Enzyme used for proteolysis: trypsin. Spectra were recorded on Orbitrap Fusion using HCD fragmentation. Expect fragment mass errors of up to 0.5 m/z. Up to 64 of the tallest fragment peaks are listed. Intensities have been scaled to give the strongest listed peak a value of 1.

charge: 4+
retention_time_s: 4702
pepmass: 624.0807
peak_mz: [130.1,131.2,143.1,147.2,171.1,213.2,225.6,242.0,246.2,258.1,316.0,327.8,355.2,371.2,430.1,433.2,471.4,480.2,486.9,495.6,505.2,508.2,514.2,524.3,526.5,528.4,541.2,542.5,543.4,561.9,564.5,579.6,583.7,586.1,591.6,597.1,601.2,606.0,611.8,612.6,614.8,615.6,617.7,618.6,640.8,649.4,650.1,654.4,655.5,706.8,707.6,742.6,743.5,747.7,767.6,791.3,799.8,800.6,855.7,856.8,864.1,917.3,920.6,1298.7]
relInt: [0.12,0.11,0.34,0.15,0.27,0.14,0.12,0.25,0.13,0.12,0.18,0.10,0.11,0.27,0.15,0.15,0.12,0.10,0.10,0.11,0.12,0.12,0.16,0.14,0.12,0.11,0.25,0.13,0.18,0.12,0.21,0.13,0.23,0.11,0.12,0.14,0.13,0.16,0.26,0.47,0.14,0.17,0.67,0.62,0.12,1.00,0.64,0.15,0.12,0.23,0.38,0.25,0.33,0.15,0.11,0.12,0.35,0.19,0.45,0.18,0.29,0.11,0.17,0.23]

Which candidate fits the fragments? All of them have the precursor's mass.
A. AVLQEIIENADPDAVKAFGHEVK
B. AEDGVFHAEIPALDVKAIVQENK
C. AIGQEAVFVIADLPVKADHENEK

AVLQEIIENADPDAVKAFGHEVK, candidate A.

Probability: 99%
Identified fragments:
130.1 y1-NH3
143.1 a2
147.2 y1
171.1 b2
246.2 y2
495.6 y14(3+)
524.3 b5-NH3
541.2 b5
543.4 y10(2+)
601.2 y11(2+)
649.4 y12(2+)
654.4 b6
706.8 y13(2+)
742.6 y14(2+)
767.6 b7
799.8 y15(2+)
864.1 y16(2+)
920.6 y17(2+)